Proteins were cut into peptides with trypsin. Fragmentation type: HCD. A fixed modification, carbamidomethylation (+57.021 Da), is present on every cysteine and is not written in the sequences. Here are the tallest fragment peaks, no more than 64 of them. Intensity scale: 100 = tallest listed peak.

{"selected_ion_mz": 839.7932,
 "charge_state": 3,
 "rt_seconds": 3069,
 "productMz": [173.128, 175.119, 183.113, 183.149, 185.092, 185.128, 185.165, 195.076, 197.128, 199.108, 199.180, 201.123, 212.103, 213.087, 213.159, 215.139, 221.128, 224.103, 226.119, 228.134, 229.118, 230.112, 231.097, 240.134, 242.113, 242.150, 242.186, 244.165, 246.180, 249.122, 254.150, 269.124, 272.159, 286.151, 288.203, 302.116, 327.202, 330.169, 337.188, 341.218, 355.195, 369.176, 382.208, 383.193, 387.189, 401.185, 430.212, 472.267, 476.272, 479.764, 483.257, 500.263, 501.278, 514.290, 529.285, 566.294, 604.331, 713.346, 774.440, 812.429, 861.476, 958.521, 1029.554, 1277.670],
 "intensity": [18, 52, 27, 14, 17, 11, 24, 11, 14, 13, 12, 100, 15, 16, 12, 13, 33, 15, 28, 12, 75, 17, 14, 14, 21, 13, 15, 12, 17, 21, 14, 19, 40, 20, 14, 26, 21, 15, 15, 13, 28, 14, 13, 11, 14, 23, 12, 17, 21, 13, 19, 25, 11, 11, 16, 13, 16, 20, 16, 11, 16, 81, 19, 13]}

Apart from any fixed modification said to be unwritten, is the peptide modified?
Yes. Reportable: oxidation on M10.

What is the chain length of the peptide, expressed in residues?
The peptide has 24 residues.

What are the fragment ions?
y2 +VK (246.180), y4 +TE (476.272), y5 +Q (604.331), y7 +GL (774.440), y8 +S (861.476), y9 +P (958.521), y9^2 (479.764), y10 +A (1029.554), y12 +TF (1277.670), b2 +VE (229.118), b3 +T (330.169), b4 +G (387.189), b5 +I (500.263), b4-H2O (369.176), a2 (201.123), int. PSG-H2O (224.103), int. PSG (242.113), int. TGI-H2O (254.150), int. TGI (272.159), int. PGM(ox) (302.116), int. PSGL (355.195), int. PGM(ox)V (401.185), int. KPGM(ox) (430.212), int. PSGLQ (483.257)

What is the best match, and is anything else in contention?
VETGIIKPGM(ox)VVTFAPSGLQTEVK (prob. 98%)

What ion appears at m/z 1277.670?
m/z 1277.670 is identified as y12, representing the last 12 residues (TFAPSGLQTEVK), charge 1+.